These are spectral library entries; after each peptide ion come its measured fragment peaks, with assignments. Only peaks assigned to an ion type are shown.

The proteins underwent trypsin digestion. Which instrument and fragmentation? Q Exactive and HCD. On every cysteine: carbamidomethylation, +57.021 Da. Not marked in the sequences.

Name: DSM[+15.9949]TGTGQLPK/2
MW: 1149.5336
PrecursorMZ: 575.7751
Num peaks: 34
84.04 5 immonium Q-NH3
84.08 13 immonium K-NH3
86.10 9 immonium L/I
88.04 7 a1
101.07 2 immonium Q
101.11 3 immonium K
129.10 25 y1-H2O
130.09 5 y1-NH3
147.11 19 y1
159.08 3 int TG
175.07 16 a2
186.09 5 int GQ
203.07 13 b2
221.10 4 int M[+15.9949]T-CO
226.15 16 y2-H2O
235.07 4 int SM[+15.9949]
244.17 100 y2
249.09 6 int M[+15.9949]T
286.10 7 b3-CH4SO
287.13 3 int TGQ
332.09 16 b3-H2O
344.16 3 int GTGQ
350.10 15 b3
357.25 14 y3
392.22 5 y8-H2O^2
433.14 2 b4-H2O
451.15 3 b4
465.74 7 y9-H2O^2
542.33 12 y5
643.38 10 y6
682.39 3 y7-H2O
700.40 31 y7
783.43 9 y8-H2O
801.45 32 y8
How sure: 0.99

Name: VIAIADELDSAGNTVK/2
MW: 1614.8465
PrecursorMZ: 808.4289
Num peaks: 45
129.10 7 y1-H2O
130.09 5 y1-NH3
147.11 8 y1
157.13 27 int IA-CO
185.13 24 int IA
185.16 71 a2
187.07 5 int AD
201.12 2 int TV
213.16 91 b2
215.14 2 int EL-CO
216.10 2 int NT
243.13 2 int EL
245.08 5 int DE
246.18 5 y2
256.16 9 int AIA
273.12 3 int GNT
284.20 100 b3
298.21 6 int IAI
300.15 4 int IAD
316.11 7 int ADE
347.23 6 y3
358.16 3 int DEL
369.25 5 int IAIA
369.29 12 a4
371.19 5 int AIAD
397.28 9 b4
429.20 5 int IADE
461.27 7 y4
468.32 2 b5
518.29 20 y5
589.33 10 y6
676.36 26 y7
712.39 2 b7
791.39 27 y8
904.47 22 y9
1015.50 4 y10-H2O
1033.51 16 y10
1130.53 3 y11-H2O
1131.52 3 y11-NH3
1148.54 36 y11
1201.57 5 y12-H2O
1202.56 5 y12-NH3
1219.58 58 y12
1332.66 16 y13
1403.70 22 y14
How sure: 0.99

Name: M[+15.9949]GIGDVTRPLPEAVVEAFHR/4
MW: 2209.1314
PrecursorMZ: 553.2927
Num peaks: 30
175.12 36 y1
177.07 10 a2
199.11 7 int PE-CO
201.12 12 int VT
205.06 27 b2
227.10 21 int PE
229.12 12 int VE
254.15 18 b3-CH4SO
265.65 7 y4^2
290.15 11 a3
295.15 8 y2-NH3
298.14 28 int PEA
312.18 18 y2
318.15 48 b3
321.16 19 y5-H2O^2
330.17 7 y5^2
379.70 14 y6^2
459.25 32 y3
528.78 14 b10^2
530.28 74 y4
641.32 11 y5-H2O
641.83 18 b12^2
659.33 100 y5
677.34 15 b13^2
677.85 15 b13^2 isotope
758.39 84 y6
857.46 15 y7
928.50 9 y8
947.00 8 y17^2
947.50 11 y17^2 isotope
How sure: 0.99

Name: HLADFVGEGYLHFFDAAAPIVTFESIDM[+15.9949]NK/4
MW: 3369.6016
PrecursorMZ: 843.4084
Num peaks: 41
249.12 13 int TF
251.15 36 b2
261.16 9 y2
277.12 7 int FE
304.18 6 b3-H2O
310.21 11 int PIV
344.19 7 y3-CH4SO
408.19 17 y3
411.26 6 int PIVT
437.21 12 b4
459.22 10 y4-CH4SO
523.22 25 y4
584.28 10 b5
636.30 11 y5
659.34 13 y6-CH4SO
670.32 15 b12^2
683.35 13 b6
723.33 33 y6
743.86 8 b13^2
744.36 10 b13^2 isotope
788.38 11 y7-CH4SO
817.39 6 b14^2
817.89 7 b14^2 isotope
834.36 9 y7-H2O
852.37 28 y7
874.91 27 b15^2
875.41 37 b15^2 isotope
910.42 40 b16^2
910.93 59 b16^2 isotope
935.45 10 y8-CH4SO
945.94 58 b17^2
981.46 73 b18^2
981.96 100 b18^2 isotope
999.44 23 y8
1029.99 6 b19^2
1036.49 15 y9-CH4SO
1089.50 9 b10
1100.49 31 y9
1135.56 8 y10-CH4SO
1199.56 14 y10
1202.58 12 b11
How sure: 0.99